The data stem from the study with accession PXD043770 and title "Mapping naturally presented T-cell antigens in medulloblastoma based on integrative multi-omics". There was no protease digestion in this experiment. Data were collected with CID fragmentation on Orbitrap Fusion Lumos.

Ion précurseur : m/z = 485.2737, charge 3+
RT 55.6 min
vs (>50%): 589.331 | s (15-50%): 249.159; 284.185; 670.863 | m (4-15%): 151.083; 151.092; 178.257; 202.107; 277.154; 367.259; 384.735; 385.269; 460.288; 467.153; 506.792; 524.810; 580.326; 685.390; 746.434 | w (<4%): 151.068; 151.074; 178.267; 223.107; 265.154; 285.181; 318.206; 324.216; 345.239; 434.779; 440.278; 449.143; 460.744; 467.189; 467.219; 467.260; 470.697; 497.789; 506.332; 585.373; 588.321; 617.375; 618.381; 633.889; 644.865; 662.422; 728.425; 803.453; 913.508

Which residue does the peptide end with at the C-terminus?
Phenylalanine (F)

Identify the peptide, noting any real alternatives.
IYEETRGVLKVF (99%)

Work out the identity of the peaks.
589.331: y10++; 670.863: y11++; 249.159: a2; 277.154: b2; 524.810: y9++; 460.288: y8++; 580.326: y10-H2O++; 506.332: y4; 644.865: b11++; 265.154: y2; 662.422: y6

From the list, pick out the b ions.
b2 and b11.

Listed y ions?
y2, y4, y6, y8, y9, y10 and y11.

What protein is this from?
Histone H4 (H4C1, P62805), residues 51 to 62.